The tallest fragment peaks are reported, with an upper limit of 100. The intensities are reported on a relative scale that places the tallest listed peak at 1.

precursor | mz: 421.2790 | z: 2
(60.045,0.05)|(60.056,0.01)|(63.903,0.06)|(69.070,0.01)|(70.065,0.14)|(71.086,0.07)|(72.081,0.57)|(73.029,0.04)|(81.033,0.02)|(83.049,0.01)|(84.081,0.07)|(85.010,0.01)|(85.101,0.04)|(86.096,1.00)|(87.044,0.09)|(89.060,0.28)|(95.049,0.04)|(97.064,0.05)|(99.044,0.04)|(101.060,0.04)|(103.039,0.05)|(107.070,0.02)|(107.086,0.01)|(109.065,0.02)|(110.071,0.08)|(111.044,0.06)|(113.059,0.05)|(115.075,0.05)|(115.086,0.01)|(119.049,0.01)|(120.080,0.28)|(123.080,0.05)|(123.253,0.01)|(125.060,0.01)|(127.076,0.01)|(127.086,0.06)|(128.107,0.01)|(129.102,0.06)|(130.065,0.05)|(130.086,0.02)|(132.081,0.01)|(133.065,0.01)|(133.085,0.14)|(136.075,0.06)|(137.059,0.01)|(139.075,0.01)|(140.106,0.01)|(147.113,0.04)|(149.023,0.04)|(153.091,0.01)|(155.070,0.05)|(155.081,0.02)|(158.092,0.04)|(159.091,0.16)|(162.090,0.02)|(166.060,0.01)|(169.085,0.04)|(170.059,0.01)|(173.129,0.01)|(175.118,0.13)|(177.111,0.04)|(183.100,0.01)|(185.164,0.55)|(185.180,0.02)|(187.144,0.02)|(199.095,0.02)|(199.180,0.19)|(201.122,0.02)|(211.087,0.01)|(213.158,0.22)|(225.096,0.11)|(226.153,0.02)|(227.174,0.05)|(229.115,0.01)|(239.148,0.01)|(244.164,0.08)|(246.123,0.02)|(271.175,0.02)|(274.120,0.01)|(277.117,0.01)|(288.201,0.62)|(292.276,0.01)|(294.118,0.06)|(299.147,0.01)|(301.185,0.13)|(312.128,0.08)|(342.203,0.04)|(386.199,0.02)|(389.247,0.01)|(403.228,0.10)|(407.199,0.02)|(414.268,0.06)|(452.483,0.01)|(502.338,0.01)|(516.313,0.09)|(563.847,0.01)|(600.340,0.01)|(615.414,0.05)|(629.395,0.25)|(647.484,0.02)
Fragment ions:
- y1 +R, 175.12
- y2 +L, 288.20
- y3 +D, 403.23
- y4 +I, 516.31
- y5 +L, 629.40
- b2 +VL, 213.16
- y1-17, 158.09
- y2-17, 271.18
- y3-17, 386.20
- a2, 185.16
- internal-LL-28, 199.18
- internal-ID-28, 201.12
- internal-LL, 227.17
- internal-ID, 229.12
- internal-LID, 342.20
- Imm-V, 72.08
- Imm-L/I, 86.10
Candidate: VLLIDLR
How sure: 95%
Alternative assignments: none found
Elemental formula: C39H72N10O10 | Intensity explained: 52% | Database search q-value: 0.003 | Species: Saccharomyces cerevisiae | Neutral mass: 840.543 Da | Order taken from the database: V1-L2

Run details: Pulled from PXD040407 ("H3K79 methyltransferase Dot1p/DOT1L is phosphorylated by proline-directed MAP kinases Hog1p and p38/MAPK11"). Sample from Saccharomyces cerevisiae. The study maps sites on the H3K79 methyltransferase Dot1p that are phosphorylated by the MAP kinase Hog1p, using in vitro kinase assays with dead-kinase controls (Hog1p-K52R, Hog1p-D144A) to rule out co-purified kinases. This entry holds one run: Dot1p purified from a yeast hog1 slt2 double-knockout strain. The protease here was trypsin. Analysis was carried out on Q Exactive HF.